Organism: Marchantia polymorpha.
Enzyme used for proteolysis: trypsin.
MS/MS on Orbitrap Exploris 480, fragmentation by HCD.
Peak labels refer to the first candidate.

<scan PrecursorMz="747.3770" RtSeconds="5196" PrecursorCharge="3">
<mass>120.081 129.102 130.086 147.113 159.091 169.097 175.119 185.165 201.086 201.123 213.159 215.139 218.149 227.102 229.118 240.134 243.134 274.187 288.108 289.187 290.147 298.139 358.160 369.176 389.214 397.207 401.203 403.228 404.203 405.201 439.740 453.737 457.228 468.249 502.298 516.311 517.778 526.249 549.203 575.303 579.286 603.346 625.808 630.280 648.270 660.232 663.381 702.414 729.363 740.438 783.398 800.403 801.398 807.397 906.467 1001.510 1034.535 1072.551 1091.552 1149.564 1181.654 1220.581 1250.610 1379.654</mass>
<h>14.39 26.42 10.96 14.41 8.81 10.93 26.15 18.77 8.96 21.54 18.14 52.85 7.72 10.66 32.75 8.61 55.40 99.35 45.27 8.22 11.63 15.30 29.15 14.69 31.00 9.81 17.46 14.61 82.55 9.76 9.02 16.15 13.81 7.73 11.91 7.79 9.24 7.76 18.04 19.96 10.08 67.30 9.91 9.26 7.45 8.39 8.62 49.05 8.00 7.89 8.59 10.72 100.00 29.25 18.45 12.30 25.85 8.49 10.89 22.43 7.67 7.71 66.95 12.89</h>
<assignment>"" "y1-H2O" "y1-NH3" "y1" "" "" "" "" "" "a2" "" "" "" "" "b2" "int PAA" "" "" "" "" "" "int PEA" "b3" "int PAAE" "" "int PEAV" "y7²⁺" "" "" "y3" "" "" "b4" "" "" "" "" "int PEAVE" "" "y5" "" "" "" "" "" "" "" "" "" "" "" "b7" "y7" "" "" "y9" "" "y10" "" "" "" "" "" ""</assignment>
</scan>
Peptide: VEEVIETPAAEASIPEAVEEK
Reliability: secure, 99%
Lower-ranked matches: none found
Modifications: none; Mass error: -0.7 ppm; Share of listed intensity explained: 28%; Bonds covered: 10 of 20; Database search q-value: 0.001; From protein: Elongation factor Ts, mitochondrial (EFTS, A0A176WAV9); Position in protein: 756-776; Organism: Marchantia polymorpha; Precursor neutral mass: 2239.109 Da; Residues the ladder does not order: V1-E2, I5-T7, P8-E11, S13-I14, P15-E16, A17-V18